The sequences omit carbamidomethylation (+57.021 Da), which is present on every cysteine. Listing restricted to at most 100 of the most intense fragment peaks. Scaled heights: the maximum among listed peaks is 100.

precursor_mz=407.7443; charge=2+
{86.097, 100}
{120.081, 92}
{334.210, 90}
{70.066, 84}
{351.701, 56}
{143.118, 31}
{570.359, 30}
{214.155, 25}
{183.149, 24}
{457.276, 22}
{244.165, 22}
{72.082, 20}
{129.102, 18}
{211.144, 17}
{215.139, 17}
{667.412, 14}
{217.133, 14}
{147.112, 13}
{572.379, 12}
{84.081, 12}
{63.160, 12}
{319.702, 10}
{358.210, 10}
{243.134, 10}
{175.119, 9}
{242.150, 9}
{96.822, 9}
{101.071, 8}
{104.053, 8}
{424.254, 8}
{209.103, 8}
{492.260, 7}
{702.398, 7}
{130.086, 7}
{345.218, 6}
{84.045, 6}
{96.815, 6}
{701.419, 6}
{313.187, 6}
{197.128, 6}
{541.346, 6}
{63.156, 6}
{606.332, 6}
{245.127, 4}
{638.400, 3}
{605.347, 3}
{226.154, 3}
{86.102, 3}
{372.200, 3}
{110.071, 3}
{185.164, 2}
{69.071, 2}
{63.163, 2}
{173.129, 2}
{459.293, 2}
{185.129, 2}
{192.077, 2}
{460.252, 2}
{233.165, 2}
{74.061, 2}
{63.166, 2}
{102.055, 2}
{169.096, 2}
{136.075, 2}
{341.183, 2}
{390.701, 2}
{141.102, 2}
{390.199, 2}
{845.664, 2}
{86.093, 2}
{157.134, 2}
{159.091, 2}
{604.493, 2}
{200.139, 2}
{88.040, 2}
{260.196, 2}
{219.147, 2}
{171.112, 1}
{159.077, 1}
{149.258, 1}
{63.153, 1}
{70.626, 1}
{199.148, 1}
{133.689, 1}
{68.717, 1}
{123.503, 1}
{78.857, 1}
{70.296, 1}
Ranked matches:
- FPLVNPK (prob. 0.98)
Modifications: none
Error: -1.0 ppm
Intensity explained: 62%
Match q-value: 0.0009
Neutral mass: 813.474 Da
Order not fixed by the main ion series: none
Peak assignments:
  86.097 imm(L/I)
  120.081 imm(F)
  334.210 y6²⁺
  70.066 imm(P)
  570.359 y5
  183.149 internal PL-CO
  457.276 b4
  244.165 y2
  72.082 imm(V)
  129.102 y1-H2O
  211.144 internal PL
  667.412 y6
  217.133 a2
  147.112 y1
  84.081 imm(K-NH3)
  358.210 b3
  424.254 internal PLVN
  130.086 y1-NH3
  245.127 b2
  226.154 y2-H2O
  341.183 y3-NH3

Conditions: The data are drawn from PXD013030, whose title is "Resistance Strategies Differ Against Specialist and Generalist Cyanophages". Recorded for this sample: organism: Synechococcus; treatment: cyanophage infection. Peptides were produced with trypsin as the protease. Spectra from Q Exactive, fragmentation method HCD.